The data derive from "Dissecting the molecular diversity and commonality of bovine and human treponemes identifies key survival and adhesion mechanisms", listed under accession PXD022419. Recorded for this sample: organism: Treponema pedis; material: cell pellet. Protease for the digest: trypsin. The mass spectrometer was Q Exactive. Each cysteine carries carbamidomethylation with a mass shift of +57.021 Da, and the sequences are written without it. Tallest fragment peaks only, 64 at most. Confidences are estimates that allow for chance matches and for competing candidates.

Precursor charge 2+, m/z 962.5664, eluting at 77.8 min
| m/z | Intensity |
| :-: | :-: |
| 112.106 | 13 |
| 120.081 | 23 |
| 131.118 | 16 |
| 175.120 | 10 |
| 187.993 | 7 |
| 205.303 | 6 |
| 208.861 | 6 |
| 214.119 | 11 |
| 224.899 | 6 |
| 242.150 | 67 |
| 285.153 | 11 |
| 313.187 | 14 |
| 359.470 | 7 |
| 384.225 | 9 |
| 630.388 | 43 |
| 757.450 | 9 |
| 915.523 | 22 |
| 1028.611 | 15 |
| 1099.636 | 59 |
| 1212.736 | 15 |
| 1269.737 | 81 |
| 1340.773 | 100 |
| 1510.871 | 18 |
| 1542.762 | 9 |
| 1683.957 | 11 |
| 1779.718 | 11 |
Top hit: IQATGIAGLAIVADSLAAIR [confident]
Modified residues: none
Calculated mass: 1923.1153 Da
Bond coverage: 11 of 19
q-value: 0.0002
Source protein: Formate acetyltransferase (TPE_1458, S5ZZY6)
Protein positions: 523-542
Measured neutral mass: 1923.118 Da
Residues the ladder does not order: I1-Q2, G5-I6, V12-D14, S15-I19
Marked peaks:
* 175.120 = y1
* 242.150 = b2
* 313.187 = b3
* 630.388 = y6
* 915.523 = y9
* 1028.611 = y10
* 1099.636 = y11
* 1212.736 = y12
* 1269.737 = y13
* 1340.773 = y14
* 1510.871 = y16